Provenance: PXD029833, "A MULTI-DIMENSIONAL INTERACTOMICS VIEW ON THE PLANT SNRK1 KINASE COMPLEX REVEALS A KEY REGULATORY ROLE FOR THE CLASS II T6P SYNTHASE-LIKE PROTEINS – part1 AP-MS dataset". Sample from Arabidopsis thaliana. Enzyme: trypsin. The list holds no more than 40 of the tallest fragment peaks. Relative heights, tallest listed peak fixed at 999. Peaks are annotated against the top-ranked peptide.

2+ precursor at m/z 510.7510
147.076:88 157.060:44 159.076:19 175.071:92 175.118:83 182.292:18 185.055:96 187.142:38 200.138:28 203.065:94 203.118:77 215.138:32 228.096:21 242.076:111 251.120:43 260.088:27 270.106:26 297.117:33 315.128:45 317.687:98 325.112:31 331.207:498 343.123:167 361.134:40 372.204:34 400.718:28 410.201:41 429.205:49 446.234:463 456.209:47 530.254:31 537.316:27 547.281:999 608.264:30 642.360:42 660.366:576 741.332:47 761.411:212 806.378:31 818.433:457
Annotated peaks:
159.076 → GT internal
175.071 → a2
185.055 → b2-H2O
187.142 → TI-CO internal
203.065 → b2
215.138 → TI internal
242.076 → b3-H2O
260.088 → b3
343.123 → b4-H2O
361.134 → b4
372.204 → y7-H2O²⁺
400.718 → y8-H2O²⁺
456.209 → b5-H2O
530.254 → y5-NH3
547.281 → y5
642.360 → y6-H2O
660.366 → y6
761.411 → y7
818.433 → y8
Sequence: SDGTIGERSV - fairly confident, 90%
Modifications: none
Calculated monoisotopic mass: 1019.4884 Da
Mass error: -0.9 ppm
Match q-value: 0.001
Termini: one end was not made by the enzyme